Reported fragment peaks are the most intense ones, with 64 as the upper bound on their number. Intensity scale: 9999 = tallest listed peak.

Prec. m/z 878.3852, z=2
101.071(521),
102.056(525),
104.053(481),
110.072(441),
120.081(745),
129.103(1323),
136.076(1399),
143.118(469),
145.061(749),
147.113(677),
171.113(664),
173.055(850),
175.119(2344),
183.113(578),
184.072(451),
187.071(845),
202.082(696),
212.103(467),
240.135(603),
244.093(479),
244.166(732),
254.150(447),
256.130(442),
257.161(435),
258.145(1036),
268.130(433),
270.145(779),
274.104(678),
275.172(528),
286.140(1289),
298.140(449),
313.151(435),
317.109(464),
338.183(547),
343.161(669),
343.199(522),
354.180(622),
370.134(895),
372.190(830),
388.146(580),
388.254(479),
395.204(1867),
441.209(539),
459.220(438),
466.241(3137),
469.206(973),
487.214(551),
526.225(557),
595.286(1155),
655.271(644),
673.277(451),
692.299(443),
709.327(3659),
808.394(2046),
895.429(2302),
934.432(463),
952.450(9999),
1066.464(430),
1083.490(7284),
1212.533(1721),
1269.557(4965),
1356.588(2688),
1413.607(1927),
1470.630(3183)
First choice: DGLGGSGEMGSVNEAGYR [99%]
Modifications: none
Formula: C70H110N22O29S
Calculated mass: 1754.7530 Da
Backbone bonds with an ion: 16 of 17
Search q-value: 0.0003
Protein match: Isoform 5 of Immunoglobulin-like and fibronectin type III domain-containing protein 1 (IGFN1, Q86VF2-5)
Fragment ions: {"102.056": "imm(E)", "104.053": "imm(M)", "136.076": "imm(Y)", "143.118": "int(GL-CO)", "145.061": "a_2", "171.113": "int(GL)", "173.055": "b_2", "175.119": "y_1", "184.072": "int(GGS-H2O)", "187.071": "int(GE)", "202.082": "int(GGS)", "244.093": "int(NE)", "258.145": "a_3", "268.130": "b_3-H2O", "274.104": "int(SGE)", "286.140": "b_3", "338.183": "y_2", "343.161": "b_4", "395.204": "y_3", "459.220": "a_6", "466.241": "y_4", "469.206": "b_6-H2O", "487.214": "b_6", "526.225": "b_7-H2O", "595.286": "y_5", "655.271": "b_8-H2O", "673.277": "b_8", "692.299": "y_6-NH3", "709.327": "y_6", "808.394": "y_7", "895.429": "y_8", "934.432": "y_9-H2O", "952.450": "y_9", "1066.464": "y_10-NH3", "1083.490": "y_10", "1212.533": "y_11", "1269.557": "y_12", "1356.588": "y_13", "1413.607": "y_14", "1470.630": "y_15"}

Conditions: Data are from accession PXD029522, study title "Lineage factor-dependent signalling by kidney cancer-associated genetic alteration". The origin of the sample is Homo sapiens. The sample: material: cells; health: clear cell renal cell carcinoma; treatment: anti-PAX8 pull-down. The digest was prepared with trypsin. Fragmentation was carried out by HCD, with Q Exactive as the instrument.